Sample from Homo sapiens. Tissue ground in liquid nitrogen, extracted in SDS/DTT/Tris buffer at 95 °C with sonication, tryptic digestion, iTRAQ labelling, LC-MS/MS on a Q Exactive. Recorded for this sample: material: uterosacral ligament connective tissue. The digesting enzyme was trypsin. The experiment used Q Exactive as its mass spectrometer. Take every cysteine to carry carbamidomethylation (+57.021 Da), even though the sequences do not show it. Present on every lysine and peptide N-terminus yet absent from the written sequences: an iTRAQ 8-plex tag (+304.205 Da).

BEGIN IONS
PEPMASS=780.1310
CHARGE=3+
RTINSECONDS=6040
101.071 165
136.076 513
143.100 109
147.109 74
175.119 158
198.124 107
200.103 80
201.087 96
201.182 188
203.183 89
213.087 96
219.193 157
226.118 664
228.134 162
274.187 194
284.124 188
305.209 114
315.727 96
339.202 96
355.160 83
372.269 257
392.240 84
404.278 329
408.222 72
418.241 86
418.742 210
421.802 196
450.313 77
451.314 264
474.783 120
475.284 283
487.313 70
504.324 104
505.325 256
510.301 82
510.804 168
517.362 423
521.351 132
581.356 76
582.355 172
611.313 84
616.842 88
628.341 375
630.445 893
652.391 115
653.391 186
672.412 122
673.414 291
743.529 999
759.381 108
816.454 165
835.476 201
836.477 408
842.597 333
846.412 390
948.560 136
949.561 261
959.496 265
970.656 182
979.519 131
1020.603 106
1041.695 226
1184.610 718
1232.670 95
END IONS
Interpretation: VLLLVQALPQISMPQEVR
Estimated probability: 0.99
Formula: C99[13C]7H184N27[15N]O28S | Error: -2.1 ppm | Matched intensity: 51% | Backbone bonds with an ion: 14 of 17 | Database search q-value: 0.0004 | Termini: one end was not made by the enzyme
Peaks accounted for: imm Q at 101.071, y1 at 175.119, internal PQ-CO at 198.124, internal QA at 200.103, internal PQ at 226.118, internal VQ at 228.134, y2 at 274.187, internal LPQ at 339.202, internal PQE at 355.160, b1 at 404.278, b2 at 517.362, y5-NH3 at 611.313, y5 at 628.341, b3 at 630.445, b4 at 743.529, y6 at 759.381, b5 at 842.597, y7 at 846.412, y8 at 959.496, b6 at 970.656, b7 at 1041.695, y10 at 1184.610